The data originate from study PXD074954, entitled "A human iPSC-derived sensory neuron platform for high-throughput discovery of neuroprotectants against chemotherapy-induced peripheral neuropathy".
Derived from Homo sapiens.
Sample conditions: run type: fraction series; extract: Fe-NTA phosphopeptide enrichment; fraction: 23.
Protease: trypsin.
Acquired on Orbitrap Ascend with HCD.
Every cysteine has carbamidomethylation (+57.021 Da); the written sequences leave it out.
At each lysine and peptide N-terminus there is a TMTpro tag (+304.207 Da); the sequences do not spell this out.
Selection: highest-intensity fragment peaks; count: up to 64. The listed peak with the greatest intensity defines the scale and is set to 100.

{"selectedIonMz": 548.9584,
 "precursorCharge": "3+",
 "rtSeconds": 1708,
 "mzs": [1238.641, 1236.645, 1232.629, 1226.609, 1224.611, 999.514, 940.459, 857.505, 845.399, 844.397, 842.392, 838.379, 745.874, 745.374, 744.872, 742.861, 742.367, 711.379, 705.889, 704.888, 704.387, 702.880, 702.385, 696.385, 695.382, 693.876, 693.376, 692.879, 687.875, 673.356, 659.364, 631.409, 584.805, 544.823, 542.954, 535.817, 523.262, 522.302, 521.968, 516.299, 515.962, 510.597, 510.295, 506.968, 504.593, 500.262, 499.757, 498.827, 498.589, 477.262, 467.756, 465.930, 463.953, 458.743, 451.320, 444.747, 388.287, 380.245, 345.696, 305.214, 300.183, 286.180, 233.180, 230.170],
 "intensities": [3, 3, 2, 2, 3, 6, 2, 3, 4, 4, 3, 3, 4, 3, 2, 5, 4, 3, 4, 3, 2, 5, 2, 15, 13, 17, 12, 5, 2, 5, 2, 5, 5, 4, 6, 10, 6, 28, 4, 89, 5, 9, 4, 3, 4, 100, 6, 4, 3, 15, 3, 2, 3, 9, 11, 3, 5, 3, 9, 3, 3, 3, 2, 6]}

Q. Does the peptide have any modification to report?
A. Yes, it carries phosphorylation on T7.

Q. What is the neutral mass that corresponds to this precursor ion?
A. 1643.853 Da, calculated as (m/z − 1.00728) × 3.

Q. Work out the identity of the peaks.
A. 451.32 y1 | 584.81 y7(2+) | 477.26 b2 | 345.70 b4(2+) | 458.74 b6(2+) | 631.41 y3-98 | 711.38 y3-18 | 857.51 y5-98 | 535.82 y7-98(2+) | 673.36 b4-17 | 999.51 b7-98 | 500.26 b7-98(2+) | 516.30 p-98(3+) | 542.95 p-18(3+) | 305.21 whole tag

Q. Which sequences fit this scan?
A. GDGRPET[Phospho]PK (secure, 99%)

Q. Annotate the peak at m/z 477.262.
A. The peak at m/z 477.262 is assigned to b2, which represents the first 2 residues (GD), charge 1+.

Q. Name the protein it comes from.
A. Nipped-B-like protein (NIPBL, Q6KC79), residues 729 to 737.

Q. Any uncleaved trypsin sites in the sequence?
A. None.